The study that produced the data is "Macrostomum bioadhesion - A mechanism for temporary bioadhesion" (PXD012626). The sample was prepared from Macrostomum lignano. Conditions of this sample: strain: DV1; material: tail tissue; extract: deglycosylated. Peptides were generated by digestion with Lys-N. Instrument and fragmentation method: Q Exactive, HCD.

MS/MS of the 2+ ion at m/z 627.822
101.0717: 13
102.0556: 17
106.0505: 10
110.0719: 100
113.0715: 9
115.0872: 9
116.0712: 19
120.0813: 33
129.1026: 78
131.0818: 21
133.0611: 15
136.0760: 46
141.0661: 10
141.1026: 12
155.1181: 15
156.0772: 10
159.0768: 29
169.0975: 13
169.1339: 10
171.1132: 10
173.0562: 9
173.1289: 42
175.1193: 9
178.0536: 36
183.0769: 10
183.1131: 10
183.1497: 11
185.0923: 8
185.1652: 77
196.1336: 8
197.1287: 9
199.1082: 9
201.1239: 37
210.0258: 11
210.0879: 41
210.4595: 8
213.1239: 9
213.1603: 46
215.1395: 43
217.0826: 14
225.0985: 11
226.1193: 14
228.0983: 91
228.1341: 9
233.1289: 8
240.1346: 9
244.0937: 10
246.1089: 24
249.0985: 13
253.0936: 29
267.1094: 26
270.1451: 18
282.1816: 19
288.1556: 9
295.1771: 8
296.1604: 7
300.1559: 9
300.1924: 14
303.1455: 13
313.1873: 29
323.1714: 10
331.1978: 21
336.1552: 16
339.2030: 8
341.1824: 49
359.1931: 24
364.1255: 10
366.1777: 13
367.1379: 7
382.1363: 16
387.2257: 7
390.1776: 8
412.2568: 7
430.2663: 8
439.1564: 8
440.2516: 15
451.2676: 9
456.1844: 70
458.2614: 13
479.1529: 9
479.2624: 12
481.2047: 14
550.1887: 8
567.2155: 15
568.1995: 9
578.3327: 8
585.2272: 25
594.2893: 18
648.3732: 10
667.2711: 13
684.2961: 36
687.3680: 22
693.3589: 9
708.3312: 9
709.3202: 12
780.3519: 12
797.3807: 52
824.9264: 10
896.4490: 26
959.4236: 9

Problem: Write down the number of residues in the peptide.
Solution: The peptide has 12 residues.

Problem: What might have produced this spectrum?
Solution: ASSLVIVEHDNA - secure, 99%

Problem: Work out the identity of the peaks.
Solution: 110.0719: imm H, 228.0983: b3-H2O, 456.1844: y4, 797.3807: y7, 341.1824: b4-H2O, 684.2961: y6, 159.0768: b2, 896.4490: y8, 585.2272: y5, 246.1089: b3, 359.1931: b4, 331.1978: a4, 131.0818: a2, 282.1816: SLV-H2O internal, 270.1451: SSL-H2O internal, 102.0556: imm E, 382.1363: EHD internal, 440.2516: b5-H2O, 567.2155: y5-H2O, 300.1924: SLV internal, 481.2047: VEHD internal, 458.2614: b5, 667.2711: y6-NH3, 366.1777: VEH internal, 780.3519: y7-NH3, 479.2624: IVEH internal, 364.1255: EHD-H2O internal, 141.0661: b2-H2O, 288.1556: SSL internal, 568.1995: y5-NH3, 430.2663: a5, 439.1564: y4-NH3, 387.2257: SSLV internal, 367.1379: HDN internal

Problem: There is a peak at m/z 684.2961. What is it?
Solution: At m/z 684.2961: y6, corresponding to the last 6 residues (VEHDNA), charge 1+.

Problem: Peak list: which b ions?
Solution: b2, b3, b4 and b5.

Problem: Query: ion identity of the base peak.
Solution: Peak m/z 110.0719 -> imm H: the immonium ion of histidine.